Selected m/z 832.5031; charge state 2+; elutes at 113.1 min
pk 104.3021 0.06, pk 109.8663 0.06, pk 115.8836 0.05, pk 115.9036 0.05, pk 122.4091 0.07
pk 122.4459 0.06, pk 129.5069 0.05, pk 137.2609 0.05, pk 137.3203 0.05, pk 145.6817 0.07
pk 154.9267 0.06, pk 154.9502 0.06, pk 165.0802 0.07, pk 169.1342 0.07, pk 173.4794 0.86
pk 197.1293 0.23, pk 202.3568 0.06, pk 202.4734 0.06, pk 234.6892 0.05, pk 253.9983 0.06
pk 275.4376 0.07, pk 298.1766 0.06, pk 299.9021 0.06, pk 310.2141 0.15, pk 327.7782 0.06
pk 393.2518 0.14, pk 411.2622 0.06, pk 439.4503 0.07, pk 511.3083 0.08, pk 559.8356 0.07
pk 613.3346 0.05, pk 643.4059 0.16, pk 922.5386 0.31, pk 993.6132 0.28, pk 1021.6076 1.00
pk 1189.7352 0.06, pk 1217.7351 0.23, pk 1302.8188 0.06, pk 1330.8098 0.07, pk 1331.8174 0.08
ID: VLERDPIVVPVITTI
Match confidence: 90%
Modifications: none
Chemical formula: C77H134N18O22
Calculated mass: 1662.9920 Da
Mass error: -0.2 ppm
Intensity explained: 50%
Backbone bonds with an ion: 6 of 14
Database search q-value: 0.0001
Protein match: Ribonuclease J (rnj, Q72DQ3)
Position in protein: 540-554
Protein's organism: Nitratidesulfovibrio vulgaris
Measured neutral mass: 1662.992 Da
Order taken from the database: V1-D5, P6-V8, T13-I15
Annotation:
| m/z | ion |
|---|---|
| 310.2141 | PIV internal |
| 411.2622 | PVIT internal |
| 511.3083 | b9(2+) |
| 559.8356 | b10(2+) |
| 613.3346 | b5 |
| 643.4059 | y6 |
| 922.5386 | b8 |
| 993.6132 | a9 |
| 1021.6076 | b9 |
| 1189.7352 | a11 |
| 1217.7351 | b11 |
| 1302.8188 | a12 |
| 1330.8098 | b12 |
| 1331.8174 | b12 M+1 |

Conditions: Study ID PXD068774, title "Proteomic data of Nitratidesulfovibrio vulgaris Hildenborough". Material from Nitratidesulfovibrio vulgaris str. Hildenborough was analysed. Conditions of this sample: strain: Hildenborough DSM 644; material: whole cell pellet; treatment: no sulfamethoxazole; dose: 0 µM; medium: hydrogen, acetate, sulfate; time: day 31, late stationary phase; extract: tryptic digest of crude extract. Digestion: trypsin. Tandem mass spectra were obtained on Orbitrap Fusion by means of HCD fragmentation.